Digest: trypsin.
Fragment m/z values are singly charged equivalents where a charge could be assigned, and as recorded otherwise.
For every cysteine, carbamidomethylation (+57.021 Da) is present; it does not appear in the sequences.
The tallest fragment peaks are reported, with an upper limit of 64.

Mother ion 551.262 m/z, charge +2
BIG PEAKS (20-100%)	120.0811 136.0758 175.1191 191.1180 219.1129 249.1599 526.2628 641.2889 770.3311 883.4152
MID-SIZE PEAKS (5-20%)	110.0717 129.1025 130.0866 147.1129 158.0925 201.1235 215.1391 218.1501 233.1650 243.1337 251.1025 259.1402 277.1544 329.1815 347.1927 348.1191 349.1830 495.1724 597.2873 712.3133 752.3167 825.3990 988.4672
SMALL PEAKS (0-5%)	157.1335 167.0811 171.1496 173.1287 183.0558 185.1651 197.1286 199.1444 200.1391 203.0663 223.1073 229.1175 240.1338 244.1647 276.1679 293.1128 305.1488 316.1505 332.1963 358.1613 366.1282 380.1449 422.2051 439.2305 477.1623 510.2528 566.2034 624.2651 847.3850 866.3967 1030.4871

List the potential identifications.
1. AFLEDSYTR (prob. 0.99)

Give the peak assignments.
120.0811 (immonium F) | 136.0758 (immonium Y) | 158.0925 (y1-NH3) | 175.1191 (y1) | 191.1180 (a2) | 203.0663 (int DS) | 215.1391 (int LE-CO) | 219.1129 (b2) | 223.1073 (int SY-CO) | 243.1337 (int LE) | 251.1025 (int SY) | 259.1402 (y2-NH3) | 276.1679 (y2) | 332.1963 (b3) | 348.1191 (int DSY-H2O) | 358.1613 (int LED) | 366.1282 (int DSY) | 422.2051 (y3-NH3) | 439.2305 (y3) | 495.1724 (int EDSY) | 526.2628 (y4) | 624.2651 (y5-NH3) | 641.2889 (y5) | 752.3167 (y6-H2O) | 770.3311 (y6) | 866.3967 (y7-NH3) | 883.4152 (y7) | 1030.4871 (y8)